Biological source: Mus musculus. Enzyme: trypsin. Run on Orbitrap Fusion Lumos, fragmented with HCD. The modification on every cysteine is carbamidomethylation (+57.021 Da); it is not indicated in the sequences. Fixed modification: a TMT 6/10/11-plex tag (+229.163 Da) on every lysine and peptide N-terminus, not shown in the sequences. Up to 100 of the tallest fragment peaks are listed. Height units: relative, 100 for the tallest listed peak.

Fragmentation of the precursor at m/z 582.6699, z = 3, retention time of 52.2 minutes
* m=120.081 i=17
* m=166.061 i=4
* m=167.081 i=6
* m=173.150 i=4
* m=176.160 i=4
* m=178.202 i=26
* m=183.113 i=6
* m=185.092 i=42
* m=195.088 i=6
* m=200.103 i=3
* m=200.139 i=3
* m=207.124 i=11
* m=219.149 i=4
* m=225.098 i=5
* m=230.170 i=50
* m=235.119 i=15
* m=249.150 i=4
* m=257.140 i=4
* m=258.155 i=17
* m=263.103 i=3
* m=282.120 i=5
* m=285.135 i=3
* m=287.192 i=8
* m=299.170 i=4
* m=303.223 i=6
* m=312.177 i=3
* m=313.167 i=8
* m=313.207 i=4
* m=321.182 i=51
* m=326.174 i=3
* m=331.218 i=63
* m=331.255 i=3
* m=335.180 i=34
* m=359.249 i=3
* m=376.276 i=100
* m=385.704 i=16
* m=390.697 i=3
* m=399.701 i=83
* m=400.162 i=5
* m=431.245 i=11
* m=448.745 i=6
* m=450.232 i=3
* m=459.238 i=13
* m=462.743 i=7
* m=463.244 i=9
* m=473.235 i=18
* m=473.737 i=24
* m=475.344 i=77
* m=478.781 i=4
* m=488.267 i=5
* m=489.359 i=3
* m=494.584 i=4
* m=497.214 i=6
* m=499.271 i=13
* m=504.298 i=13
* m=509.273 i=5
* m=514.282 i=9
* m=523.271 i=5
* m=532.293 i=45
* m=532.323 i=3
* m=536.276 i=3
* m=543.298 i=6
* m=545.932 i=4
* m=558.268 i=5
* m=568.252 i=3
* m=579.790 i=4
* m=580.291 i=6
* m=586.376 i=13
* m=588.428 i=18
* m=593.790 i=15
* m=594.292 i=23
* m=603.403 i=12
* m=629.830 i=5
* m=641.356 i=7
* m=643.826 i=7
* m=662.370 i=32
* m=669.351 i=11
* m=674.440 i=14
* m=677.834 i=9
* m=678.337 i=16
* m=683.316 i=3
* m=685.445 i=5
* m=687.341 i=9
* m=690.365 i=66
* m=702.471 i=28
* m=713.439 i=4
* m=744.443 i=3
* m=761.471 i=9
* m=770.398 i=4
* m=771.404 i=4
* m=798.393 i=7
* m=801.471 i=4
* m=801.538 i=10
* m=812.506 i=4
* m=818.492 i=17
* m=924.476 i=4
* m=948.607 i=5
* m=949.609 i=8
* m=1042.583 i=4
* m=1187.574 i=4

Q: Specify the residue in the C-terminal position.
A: Lysine, written K.

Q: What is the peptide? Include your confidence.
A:
#1 SNTHEFVNLVK (0.99)

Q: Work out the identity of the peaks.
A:
m/z 120.081: imm(F)
m/z 230.170: tag ion
m/z 326.174: b4-H2O^2
m/z 335.180: b4^2
m/z 359.249: y1-NH3
m/z 376.276: y1
m/z 390.697: b5-H2O^2
m/z 399.701: b5^2
m/z 431.245: b2
m/z 473.235: b6^2
m/z 475.344: y2
m/z 504.298: a3
m/z 514.282: b3-H2O
m/z 532.293: b3
m/z 579.790: b8^2
m/z 580.291: b8^2 iso1
m/z 588.428: y3
m/z 641.356: a4
m/z 669.351: b4
m/z 685.445: y4-NH3
m/z 702.471: y4
m/z 770.398: a5
m/z 798.393: b5
m/z 801.538: y5
m/z 948.607: y6

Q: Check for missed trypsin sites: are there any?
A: Count: 0.

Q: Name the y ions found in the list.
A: y1, y2, y3, y4, y5 and y6.

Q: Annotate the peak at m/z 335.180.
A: The ion at m/z 335.180 is b4^2, corresponding to the first 4 residues (SNTH), charge 2+.